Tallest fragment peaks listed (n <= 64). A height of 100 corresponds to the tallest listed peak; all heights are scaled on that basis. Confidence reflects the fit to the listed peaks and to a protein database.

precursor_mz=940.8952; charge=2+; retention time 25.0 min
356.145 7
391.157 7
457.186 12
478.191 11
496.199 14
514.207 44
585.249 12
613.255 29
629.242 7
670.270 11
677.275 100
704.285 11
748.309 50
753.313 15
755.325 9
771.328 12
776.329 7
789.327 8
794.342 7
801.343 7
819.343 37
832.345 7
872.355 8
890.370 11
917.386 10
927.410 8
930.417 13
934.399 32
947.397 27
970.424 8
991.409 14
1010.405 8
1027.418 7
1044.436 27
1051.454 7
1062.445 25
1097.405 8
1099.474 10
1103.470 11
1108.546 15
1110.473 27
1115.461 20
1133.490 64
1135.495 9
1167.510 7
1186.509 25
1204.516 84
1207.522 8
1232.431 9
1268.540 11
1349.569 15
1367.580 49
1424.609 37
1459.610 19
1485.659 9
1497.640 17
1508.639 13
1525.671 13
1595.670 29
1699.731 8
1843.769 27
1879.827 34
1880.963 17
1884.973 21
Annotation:
m/z 356.145: y3+
m/z 457.186: y4+
m/z 514.207: y5+
m/z 677.275: y6+
m/z 748.309: y7+
m/z 819.343: y8+
m/z 890.370: y9+
m/z 947.397: y10+
m/z 1110.473: y11+
m/z 1268.540: y13+
m/z 613.255: b5+
m/z 670.270: b6+
m/z 771.328: b7+
m/z 934.399: b8+
m/z 991.409: b9+
m/z 1062.445: b10+
m/z 1133.490: b11+
m/z 1204.516: b12+
m/z 1367.580: b13+
m/z 1424.609: b14+
m/z 1525.671: b15+
m/z 1699.731: b17+
m/z 496.199: y5-H2O+
m/z 801.343: y8-H2O+
m/z 872.355: y9-H2O+
m/z 753.313: b7-H2O+
m/z 917.386: b8-NH3+
m/z 1044.436: b10-H2O+
m/z 1115.461: b11-H2O+
m/z 1186.509: b12-H2O+
m/z 1349.569: b13-H2O+
m/z 1508.639: b15-NH3+
m/z 1595.670: b16-NH3+
m/z 1497.640: a15+
Candidate peptides:
#1 YTYGQGTYGAAAYGTSSY | 99%
PTMs: none | Elemental formula: C85H113N19O30 | Matched intensity: 73% | Protein match: Probable ATP-dependent RNA helicase DDX17 (DDX17, Q92841) | Residues: 633-650 | Taxon: Homo sapiens | Measured neutral mass: 1879.776 Da

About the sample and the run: The sample is from Homo sapiens. Conditions of this sample: material: pleural effusion cells; clinical group: epithelioid malignant pleural mesothelioma; extract: HLA class I peptides (W6/32 immunoprecipitation). Prep note: protease digestion skipped. The measurements were made on Bruker Daltonics timsTOF series.